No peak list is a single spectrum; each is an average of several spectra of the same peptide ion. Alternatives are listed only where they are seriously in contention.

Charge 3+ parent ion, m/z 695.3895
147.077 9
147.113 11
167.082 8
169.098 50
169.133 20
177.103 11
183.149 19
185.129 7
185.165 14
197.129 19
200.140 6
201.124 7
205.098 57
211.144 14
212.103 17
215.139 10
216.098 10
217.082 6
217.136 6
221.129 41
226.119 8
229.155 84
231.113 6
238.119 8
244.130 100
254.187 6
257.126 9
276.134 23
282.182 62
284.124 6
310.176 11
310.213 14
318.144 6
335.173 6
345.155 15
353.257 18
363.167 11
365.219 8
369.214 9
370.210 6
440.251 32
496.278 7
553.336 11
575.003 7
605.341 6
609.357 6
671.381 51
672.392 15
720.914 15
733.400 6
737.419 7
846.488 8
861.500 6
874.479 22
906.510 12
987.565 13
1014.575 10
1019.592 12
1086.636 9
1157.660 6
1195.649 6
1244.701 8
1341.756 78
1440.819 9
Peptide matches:
  FGASPAIVPSAVIHQLSVYK, very strong
Modified residues: none; Molecular formula: C98H154N24O26; Monoisotopic mass: 2083.1466 Da; Taxon: Escherichia coli
Peak annotations:
147.077 9 y2-NH3++
147.113 11 y1
167.082 8 unknown
169.098 50 unknown
169.133 20 unknown
177.103 11 a2
183.149 19 unknown
185.129 7 unknown
185.165 14 unknown
197.129 19 unknown
200.140 6 unknown
201.124 7 unknown
205.098 57 b2
211.144 14 unknown
212.103 17 unknown
215.139 10 unknown
216.098 10 int GAS
217.082 6 unknown
217.136 6 unknown
221.129 41 unknown
226.119 8 unknown
229.155 84 unknown
231.113 6 unknown
238.119 8 unknown
244.130 100 unknown
254.187 6 unknown
257.126 9 unknown
276.134 23 b3
282.182 62 int PAI
284.124 6 unknown
310.176 11 y2
310.213 14 int IVP
318.144 6 unknown
335.173 6 a4
345.155 15 b4-H2O
353.257 18 unknown
363.167 11 b4
365.219 8 unknown
369.214 9 y6++
370.210 6 unknown
440.251 32 unknown
496.278 7 y4
553.336 11 unknown
575.003 7 unknown
605.341 6 int PSAVIH
609.357 6 y5
671.381 51 y12++
672.392 15 unknown
720.914 15 y13++
733.400 6 unknown
737.419 7 y6
846.488 8 unknown
861.500 6 y16++
874.479 22 y7
906.510 12 unknown
987.565 13 y8
1014.575 10 unknown
1019.592 12 unknown
1086.636 9 y9
1157.660 6 y10
1195.649 6 unknown
1244.701 8 y11
1341.756 78 y12
1440.819 9 y13

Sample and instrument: Species of origin: Escherichia coli. Precursors were fragmented using HCD.